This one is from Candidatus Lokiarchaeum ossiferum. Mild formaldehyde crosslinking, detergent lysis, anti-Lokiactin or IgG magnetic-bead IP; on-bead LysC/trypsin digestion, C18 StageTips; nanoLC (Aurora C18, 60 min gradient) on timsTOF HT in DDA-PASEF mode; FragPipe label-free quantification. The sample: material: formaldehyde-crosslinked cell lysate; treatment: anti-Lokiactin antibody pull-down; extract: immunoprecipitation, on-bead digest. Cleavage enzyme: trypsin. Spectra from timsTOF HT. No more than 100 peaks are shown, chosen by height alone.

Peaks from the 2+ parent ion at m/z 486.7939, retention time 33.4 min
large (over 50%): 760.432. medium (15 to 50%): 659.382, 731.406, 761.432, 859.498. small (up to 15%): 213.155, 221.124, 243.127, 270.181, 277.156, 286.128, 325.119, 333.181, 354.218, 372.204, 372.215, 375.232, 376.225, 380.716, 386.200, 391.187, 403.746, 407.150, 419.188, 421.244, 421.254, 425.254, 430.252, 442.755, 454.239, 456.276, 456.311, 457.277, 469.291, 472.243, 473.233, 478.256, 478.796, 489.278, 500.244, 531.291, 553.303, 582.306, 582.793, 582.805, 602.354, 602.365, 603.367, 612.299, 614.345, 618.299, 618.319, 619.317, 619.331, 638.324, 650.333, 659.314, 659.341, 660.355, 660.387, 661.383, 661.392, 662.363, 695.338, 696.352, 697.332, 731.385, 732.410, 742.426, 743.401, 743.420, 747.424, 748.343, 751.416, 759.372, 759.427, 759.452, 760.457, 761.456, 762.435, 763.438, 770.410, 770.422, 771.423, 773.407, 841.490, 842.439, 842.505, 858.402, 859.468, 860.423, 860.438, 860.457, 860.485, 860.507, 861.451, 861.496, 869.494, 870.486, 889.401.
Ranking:
* IVTGINSLR (99%)
Modified residues: none; Precursor mass error: -3.2 ppm; Explained intensity: 61%; Bond coverage: 6 of 8; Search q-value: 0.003; Protein match: Transcription regulator TrmB N-terminal domain-containing protein (NEF87_000855, A0ABY6HMF9); Position in protein: 230-238; Stretches of unproven order: S7-R9
Labelled peaks: 213.16 [b_2]; 372.20 [y_7-NH3++]; 375.23 [y_3]; 380.72 [y_7++]; 386.20 [int(TGIN)]; 421.24 [y_8-H2O++]; 430.25 [y_8++]; 472.24 [y_4-NH3]; 489.28 [y_4]; 602.37 [y_5]; 603.37 [y_5 iso1]; 659.38 [y_6]; 660.39 [y_6 iso1]; 661.39 [y_6 iso2]; 742.43 [y_7-H2O]; 743.40 [y_7-NH3]; 760.43 [y_7]; 761.43 [y_7 iso1]; 762.44 [y_7 iso2]; 763.44 [y_7 iso3]; 841.49 [y_8-H2O]; 859.50 [y_8]